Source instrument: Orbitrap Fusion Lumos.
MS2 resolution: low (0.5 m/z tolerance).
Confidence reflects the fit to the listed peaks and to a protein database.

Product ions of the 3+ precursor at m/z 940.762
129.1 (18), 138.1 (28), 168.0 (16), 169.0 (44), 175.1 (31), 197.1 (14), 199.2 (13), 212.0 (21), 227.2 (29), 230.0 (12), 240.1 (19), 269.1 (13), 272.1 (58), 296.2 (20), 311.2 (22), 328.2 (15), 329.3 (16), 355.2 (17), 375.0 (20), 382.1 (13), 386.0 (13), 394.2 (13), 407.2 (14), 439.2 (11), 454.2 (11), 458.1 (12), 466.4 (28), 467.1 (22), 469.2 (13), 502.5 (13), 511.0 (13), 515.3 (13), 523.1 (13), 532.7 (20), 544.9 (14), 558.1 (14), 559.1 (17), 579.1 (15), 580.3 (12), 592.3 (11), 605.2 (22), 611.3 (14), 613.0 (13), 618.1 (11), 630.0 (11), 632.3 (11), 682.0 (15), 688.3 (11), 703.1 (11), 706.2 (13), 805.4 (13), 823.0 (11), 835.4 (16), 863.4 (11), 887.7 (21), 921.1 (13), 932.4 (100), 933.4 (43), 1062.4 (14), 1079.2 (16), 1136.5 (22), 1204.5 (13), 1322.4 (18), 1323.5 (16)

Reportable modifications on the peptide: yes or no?
Yes, the peptide has phosphorylation on S7.

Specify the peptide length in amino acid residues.
28 residues.

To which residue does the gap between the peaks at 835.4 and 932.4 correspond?
Observed difference: 97.0. Matching residue: proline (P). Residue mass: 97.1.

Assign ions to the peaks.
175.1 = y(1), 375.0 = y(3), 605.2 = y(5), 706.2 = y(6), 835.4 = y(7), 932.4 = y(8), 1136.5 = y(10), 1322.4 = y(12), 230.0 = b(3), 921.1 = b(9), 688.3 = y(6)-H2O, 212.0 = b(3)-H2O, 311.2 = b(4)-H2O, 382.1 = b(5)-H2O, 1204.5 = b(14)-H3PO4, 1062.4 = b(12)-H3PO4 or y(9)-NH3, 933.4 = y(8) iso1

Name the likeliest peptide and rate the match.
* ASAVAQS(ph)PEPAAAAPVGEGFPETTEAER (confident, 98%)

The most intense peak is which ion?
The peak at m/z 932.4 belongs to y(8), i.e. the last 8 residues (PETTEAER), charge 1+.

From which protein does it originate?
YEATS domain-containing protein 2 (Yeats2, Q3TUF7), residues 365 to 392.

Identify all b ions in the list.
b3 and b9.

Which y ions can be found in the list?
y1, y3, y5, y6, y7, y8, y10 and y12.